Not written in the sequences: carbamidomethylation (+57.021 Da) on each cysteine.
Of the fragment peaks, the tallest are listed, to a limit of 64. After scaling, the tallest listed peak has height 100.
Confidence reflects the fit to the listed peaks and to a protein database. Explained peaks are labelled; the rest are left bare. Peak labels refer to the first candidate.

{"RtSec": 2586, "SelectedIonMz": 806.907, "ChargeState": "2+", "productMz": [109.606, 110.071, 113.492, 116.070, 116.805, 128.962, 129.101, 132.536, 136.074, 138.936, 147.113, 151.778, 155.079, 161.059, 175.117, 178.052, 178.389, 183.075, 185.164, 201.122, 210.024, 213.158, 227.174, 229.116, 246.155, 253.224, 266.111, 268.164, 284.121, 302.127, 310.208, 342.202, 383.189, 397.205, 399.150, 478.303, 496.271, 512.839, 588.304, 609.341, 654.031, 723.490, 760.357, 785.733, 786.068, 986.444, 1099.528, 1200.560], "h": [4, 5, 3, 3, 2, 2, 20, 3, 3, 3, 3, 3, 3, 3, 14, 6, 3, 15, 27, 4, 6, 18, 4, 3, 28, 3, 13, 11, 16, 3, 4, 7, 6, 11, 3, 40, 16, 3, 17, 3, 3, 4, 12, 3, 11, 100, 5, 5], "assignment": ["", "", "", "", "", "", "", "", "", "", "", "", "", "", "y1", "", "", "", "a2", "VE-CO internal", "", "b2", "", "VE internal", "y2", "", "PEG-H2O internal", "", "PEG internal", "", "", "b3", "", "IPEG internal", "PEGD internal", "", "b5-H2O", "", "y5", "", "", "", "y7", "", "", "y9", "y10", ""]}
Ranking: {"LVEATIPEGDLNDAR": "very high, 99%"}
Modified residues: none; Elemental formula: C68H113N19O26; Share of listed intensity explained: 60%; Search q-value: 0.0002; From protein: Serine/threonine protein phosphatase PstP (SCO3845, Q9XA19); Order not fixed by the main ion series: L1-V2, A4-T5, P7-E8, G9-D10, L11-D13

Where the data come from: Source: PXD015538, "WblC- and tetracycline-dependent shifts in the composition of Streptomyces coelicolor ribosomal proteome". The sample was taken from Streptomyces coelicolor A3(2). Recorded for this sample: strain: A3(2); material: 70S ribosome fraction; genotype: wild type; treatment: untreated. Cleavage enzyme: trypsin. Fragmentation: HCD; instrument: Q Exactive.